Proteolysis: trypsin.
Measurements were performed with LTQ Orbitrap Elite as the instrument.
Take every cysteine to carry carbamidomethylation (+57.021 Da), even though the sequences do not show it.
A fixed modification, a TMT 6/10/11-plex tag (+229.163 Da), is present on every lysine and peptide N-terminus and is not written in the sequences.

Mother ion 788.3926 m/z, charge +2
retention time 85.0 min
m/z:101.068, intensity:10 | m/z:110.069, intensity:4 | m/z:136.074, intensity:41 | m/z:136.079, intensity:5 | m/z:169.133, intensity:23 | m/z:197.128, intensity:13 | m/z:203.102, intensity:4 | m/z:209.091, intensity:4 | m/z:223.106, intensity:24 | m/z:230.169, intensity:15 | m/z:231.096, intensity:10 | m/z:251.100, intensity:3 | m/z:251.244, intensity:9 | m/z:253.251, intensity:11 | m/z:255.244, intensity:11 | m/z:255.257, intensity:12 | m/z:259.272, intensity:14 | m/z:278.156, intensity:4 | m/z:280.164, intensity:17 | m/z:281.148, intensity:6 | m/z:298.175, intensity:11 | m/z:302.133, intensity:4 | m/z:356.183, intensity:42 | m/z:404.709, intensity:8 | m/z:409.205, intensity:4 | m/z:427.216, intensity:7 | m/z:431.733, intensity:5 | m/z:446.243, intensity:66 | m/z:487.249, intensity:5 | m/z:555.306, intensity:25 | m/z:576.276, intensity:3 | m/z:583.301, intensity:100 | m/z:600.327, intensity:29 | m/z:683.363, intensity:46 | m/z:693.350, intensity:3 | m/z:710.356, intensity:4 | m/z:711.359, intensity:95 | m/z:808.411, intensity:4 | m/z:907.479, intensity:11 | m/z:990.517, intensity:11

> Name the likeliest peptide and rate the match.
- TDHQPVTEASYV - firm

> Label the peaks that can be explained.
y2 at 281.148, b2 at 446.243, b3 at 583.301, b4 at 711.359, b5 at 808.411, b6 at 907.479, b4-H2O at 693.350, b7-H2O at 990.517, a3 at 555.306, a4 at 683.363, int. PV-CO at 169.133, int. PV at 197.128, int. TE-CO at 203.102, int. SY-CO at 223.106, int. TE at 231.096, int. SY at 251.100, int. PVT-H2O at 280.164, int. PVT at 298.175, int. TEA at 302.133, int. PVTE at 427.216, H immonium at 110.069, Y immonium at 136.074, whole tag at 230.169